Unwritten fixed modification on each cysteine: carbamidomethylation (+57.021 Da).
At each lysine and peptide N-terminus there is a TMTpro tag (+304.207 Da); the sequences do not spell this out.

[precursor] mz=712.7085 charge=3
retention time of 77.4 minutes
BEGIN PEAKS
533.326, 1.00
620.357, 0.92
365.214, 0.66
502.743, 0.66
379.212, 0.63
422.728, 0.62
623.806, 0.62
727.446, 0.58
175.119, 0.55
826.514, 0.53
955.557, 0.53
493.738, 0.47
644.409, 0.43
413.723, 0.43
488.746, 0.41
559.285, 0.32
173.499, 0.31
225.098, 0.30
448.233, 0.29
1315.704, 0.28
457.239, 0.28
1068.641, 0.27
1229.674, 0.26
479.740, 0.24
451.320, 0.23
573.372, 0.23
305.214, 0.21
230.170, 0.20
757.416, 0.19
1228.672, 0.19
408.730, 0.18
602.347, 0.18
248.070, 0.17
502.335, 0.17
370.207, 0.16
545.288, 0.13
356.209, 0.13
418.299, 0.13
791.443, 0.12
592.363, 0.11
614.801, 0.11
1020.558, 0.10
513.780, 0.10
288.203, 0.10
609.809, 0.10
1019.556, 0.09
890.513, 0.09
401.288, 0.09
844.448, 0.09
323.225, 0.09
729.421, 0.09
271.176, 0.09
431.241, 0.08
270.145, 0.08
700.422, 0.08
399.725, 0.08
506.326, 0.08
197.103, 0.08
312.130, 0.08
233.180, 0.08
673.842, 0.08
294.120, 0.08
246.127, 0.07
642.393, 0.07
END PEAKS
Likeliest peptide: LDSHSCLEVM(ox)AATLLR
Confidence in the match: 99%
Elemental formula: C84[13C]7H155N23[15N]2O29S2 | Explained intensity: 75% | Bonds covered: 15 of 15 | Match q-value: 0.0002 | Protein match: Aminopeptidase B (Rnpep, O09175) | Residues: 80-95 | Taxon: Rattus norvegicus | Order taken from the database: none
Peak assignments: y1 175.119, internal-SH-CO 197.103, internal-SH 225.098, internal-SC 248.070, y2-NH3 271.176, y2 288.203, internal-SHS-H2O 294.120, whole tag 305.214, internal-SHS 312.130, b4-H2O^2 370.207, b4^2 379.212, y3 401.288, b5-H2O^2 413.723, b1 418.299, b5^2 422.728, b6-H2O^2 493.738, y4 502.335, b6^2 502.743, b2 533.326, b7^2 559.285, y5 573.372, a3 592.363, b3-H2O 602.347, b8-H2O^2 614.801, b3 620.357, b8^2 623.806, y6 644.409, y7-CH4SO 727.446, a4 729.421, b4 757.416, y7 791.443, y8-CH4SO 826.514, b5 844.448, y8 890.513, y9-CH4SO 955.557, y9 1019.556, y9 isotope 1020.558, y10-CH4SO 1068.641, y11-CH4SO 1228.672, y11-CH4SO isotope 1229.674, y12-CH4SO 1315.704

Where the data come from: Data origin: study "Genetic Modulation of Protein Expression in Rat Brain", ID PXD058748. This one is from Rattus norvegicus. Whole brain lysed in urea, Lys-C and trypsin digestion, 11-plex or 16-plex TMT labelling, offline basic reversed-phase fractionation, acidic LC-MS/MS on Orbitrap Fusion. Recorded for this sample: material: whole brain. Protease: trypsin. Instrument and fragmentation method: Orbitrap Fusion, HCD.